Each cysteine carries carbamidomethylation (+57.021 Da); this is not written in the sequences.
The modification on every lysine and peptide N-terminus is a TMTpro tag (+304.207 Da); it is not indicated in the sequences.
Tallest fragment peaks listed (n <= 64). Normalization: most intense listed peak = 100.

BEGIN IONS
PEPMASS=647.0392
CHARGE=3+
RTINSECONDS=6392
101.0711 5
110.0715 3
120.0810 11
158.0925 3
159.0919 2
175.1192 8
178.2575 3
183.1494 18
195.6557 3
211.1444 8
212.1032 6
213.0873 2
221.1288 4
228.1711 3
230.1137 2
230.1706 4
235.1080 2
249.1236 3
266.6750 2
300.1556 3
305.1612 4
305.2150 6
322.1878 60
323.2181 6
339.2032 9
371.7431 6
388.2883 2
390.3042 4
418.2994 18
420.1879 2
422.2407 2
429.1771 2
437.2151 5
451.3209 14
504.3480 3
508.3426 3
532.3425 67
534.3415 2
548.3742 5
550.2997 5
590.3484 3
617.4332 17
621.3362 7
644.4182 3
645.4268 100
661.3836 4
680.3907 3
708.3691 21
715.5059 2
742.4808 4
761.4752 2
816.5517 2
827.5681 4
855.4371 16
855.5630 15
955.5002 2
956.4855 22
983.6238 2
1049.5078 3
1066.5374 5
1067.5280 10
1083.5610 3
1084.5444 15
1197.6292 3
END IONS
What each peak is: 175.1192: y1 | 322.1878: y2 | 437.2151: y3 | 550.2997: y4 | 621.3362: y5 | 708.3691: y6 | 855.4371: y7 | 956.4855: y8 | 1084.5444: y9 | 1197.6292: y10 | 418.2994: b1 | 532.3425: b2 | 645.4268: b3 | 742.4808: b4 | 855.5630: b5 | 983.6238: b6 | 158.0925: y1-NH3 | 305.1612: y2-NH3 | 420.1879: y3-NH3 | 1066.5374: y9-H2O | 390.3042: a1 | 504.3480: a2 | 617.4332: a3 | 827.5681: a5 | 183.1494: LP-CO internal | 211.1444: LP internal | 212.1032: QT-H2O internal | 221.1288: TF-CO internal | 230.1137: QT internal | 235.1080: FS internal | 249.1236: TF internal | 300.1556: ALN[Deamidated] internal | 339.2032: PIQ internal | 101.0711: immonium Q | 120.0810: immonium F | 305.2150: tag ion
Proposed sequence: INLPIQTFSALN[Deamidated]FR
Confidence: very high
Other candidates: -
Chemical formula: C84[13C]7H144N20[15N]2O24
Calculated mass: 1938.0899 Da
Mass error: +3.0 ppm
Precursor neutral mass: 1938.096 Da

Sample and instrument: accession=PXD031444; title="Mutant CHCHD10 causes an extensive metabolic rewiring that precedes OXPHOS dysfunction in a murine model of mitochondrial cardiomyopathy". Source organism: Mus musculus. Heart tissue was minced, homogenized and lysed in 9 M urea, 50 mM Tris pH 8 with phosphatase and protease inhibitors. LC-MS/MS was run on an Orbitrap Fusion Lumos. Sample conditions: material: heart. Digestion enzyme: trypsin. Acquired on Orbitrap Fusion Lumos with HCD.